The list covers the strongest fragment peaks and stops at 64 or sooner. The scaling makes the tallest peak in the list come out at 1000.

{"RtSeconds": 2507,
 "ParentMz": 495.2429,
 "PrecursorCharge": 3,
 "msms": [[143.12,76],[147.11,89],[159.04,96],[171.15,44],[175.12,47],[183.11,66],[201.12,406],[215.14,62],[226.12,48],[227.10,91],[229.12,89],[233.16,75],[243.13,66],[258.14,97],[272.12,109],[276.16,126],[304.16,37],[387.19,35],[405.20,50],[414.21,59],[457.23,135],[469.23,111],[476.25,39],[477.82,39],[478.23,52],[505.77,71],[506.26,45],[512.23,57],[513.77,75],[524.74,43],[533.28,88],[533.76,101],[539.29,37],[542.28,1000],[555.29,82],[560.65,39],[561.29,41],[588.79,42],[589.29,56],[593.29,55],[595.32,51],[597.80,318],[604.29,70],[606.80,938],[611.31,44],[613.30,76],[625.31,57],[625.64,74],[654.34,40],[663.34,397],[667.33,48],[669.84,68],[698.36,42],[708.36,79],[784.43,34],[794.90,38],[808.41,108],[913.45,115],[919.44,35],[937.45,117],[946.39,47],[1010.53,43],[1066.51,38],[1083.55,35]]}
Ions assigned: [(147.11, "y1+ +K"), (276.16, "y2+ +E"), (698.36, "y5+ +RHE"), (913.45, "y7+ +SQ"), (457.23, "y7++"), (513.77, "y8++ +L"), (1083.55, "y9+ +G"), (542.28, "y9++"), (606.80, "y10++ +E"), (663.34, "y11++ +L"), (159.04, "b1+ +(+43.01)-D"), (272.12, "b2+ +L"), (258.14, "y2-H2O+"), (387.19, "y3-H2O+"), (808.41, "y6-H2O+"), (533.28, "y9-H2O++"), (597.80, "y10-H2O++"), (654.34, "y11-H2O++"), (183.11, "internal LS-H2O"), (201.12, "internal LS"), (215.14, "internal LE-CO"), (243.13, "internal LE")]
Top candidate: (+43.01)-DLEGLSQRHEEK
Estimated confidence: near certain, 99%
Mods: carbamylation on the N-terminus
Precursor mass error: +0.4 ppm
Intensity explained: 64%
Protein: Myosin-9 (MYH9, P35579)
Organism: Homo sapiens
Neutral mass: 1482.707 Da

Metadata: The sample originates from Homo sapiens. Recorded for this sample: strain: NB4; material: cells; medium: RPMI-1640; method: label-free nanoLC-MS/MS, Q Exactive, Top10 HCD. Digested with trypsin. The experiment used HCD for fragmentation.